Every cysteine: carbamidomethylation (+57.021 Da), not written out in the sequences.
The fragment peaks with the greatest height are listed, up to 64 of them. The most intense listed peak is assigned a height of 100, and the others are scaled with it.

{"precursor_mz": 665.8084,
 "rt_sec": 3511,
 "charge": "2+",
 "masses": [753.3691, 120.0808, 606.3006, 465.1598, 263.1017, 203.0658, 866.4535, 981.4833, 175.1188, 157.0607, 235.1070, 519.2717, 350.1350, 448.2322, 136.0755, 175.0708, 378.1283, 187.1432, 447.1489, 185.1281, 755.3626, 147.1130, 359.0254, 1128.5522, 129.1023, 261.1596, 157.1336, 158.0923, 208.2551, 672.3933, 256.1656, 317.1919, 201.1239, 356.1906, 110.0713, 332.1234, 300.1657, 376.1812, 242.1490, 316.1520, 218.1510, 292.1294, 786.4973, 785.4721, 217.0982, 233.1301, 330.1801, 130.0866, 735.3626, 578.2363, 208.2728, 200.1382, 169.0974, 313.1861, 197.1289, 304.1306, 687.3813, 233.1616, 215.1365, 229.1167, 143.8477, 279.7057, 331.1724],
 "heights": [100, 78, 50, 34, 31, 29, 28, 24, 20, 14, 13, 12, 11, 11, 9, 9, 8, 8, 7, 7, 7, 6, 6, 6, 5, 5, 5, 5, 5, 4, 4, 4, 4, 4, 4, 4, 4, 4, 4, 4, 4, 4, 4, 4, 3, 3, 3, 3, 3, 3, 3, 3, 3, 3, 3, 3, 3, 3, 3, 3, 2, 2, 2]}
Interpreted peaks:
mz,ion
175.12,y1 +R
317.19,y3 +AA
448.23,y4 +M
519.27,y5 +A
606.30,y6 +S
753.37,y7 +F
866.45,y8 +I
981.48,y9 +D
1128.55,y10 +F
203.07,b2 +SD
350.14,b3 +F
465.16,b4 +D
158.09,y1-NH3
300.17,y3-NH3
735.36,y7-H2O
332.12,b3-H2O
447.15,b4-H2O
175.07,a2
201.12,int DI-CO
217.10,int FS-H2O
229.12,int DI
235.11,int FS
261.16,int IF
263.10,int DF
378.13,int DFD
120.08,imm(F)
Assignment: SDFDIFSAMAAR - 0.99
Mods: none
Monoisotopic mass: 1329.6023 Da
Explained intensity: 76%
Bonds covered: 9 of 11
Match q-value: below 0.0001
Observed mass: 1329.602 Da
Stretches of unproven order: S1-D2

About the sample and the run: The peptides come from proteins digested with trypsin. Which instrument and fragmentation? Q Exactive and HCD.